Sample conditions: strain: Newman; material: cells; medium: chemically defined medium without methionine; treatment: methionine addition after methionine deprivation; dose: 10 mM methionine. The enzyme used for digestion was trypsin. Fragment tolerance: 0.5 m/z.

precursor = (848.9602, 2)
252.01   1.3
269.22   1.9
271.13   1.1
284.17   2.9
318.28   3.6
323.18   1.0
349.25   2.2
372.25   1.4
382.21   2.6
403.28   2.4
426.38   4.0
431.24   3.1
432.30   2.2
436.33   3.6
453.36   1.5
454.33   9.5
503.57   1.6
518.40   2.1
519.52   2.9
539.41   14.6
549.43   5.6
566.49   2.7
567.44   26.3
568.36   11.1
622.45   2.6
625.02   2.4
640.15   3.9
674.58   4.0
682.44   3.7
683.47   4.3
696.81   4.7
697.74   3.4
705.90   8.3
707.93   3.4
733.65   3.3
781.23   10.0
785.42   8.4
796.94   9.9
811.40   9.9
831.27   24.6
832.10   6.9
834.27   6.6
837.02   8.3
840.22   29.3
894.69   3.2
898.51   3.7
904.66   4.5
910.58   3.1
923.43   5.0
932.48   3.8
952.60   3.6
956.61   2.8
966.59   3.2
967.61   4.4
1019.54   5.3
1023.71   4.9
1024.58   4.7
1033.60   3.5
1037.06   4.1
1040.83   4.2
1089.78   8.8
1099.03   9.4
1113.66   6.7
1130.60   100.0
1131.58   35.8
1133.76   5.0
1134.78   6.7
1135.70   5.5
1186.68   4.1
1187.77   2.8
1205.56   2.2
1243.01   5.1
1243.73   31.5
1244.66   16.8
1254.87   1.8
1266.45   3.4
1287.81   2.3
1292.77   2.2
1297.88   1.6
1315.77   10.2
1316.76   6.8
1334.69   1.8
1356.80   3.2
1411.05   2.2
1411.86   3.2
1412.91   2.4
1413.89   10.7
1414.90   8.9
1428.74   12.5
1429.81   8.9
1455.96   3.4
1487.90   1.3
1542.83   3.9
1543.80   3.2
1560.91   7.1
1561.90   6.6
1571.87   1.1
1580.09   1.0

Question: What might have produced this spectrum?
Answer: K[Label:13C(6)15N(2)]FGILPETEYEINK[Label:13C(6)15N(2)]
Confidence in the match: 0.99

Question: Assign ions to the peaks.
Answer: 269.22 -> y2; 284.17 -> b2; 382.21 -> y3; 426.38 -> a4; 436.33 -> b4-H2O; 454.33 -> b4; 539.41 -> a5; 549.43 -> b5-H2O; 567.44 -> b5; 568.36 -> b5+i; 622.45 -> y10^2; 674.58 -> y5; 781.23 -> y13^2; 785.42 -> y6-H2O; 840.22 -> precursor-H2O^2; 894.69 -> b8; 904.66 -> y7; 1023.71 -> b9; 1033.60 -> y8; 1113.66 -> y9-NH3; 1130.60 -> y9; 1131.58 -> y9+i; 1186.68 -> b10; 1187.77 -> b10+i; 1243.73 -> y10; 1244.66 -> y10+i; 1315.77 -> b11; 1316.76 -> b11+i; 1356.80 -> y11; 1411.86 -> b12-NH3; 1412.91 -> b12-NH3+i; 1413.89 -> y12; 1414.90 -> y12+i; 1428.74 -> b12; 1429.81 -> b12+i; 1560.91 -> y13; 1561.90 -> y13+i

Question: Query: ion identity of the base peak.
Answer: The peak at m/z 1130.60 is y9: the last 9 residues (PETEYEINK), charge 1+.

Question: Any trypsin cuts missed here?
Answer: There are none.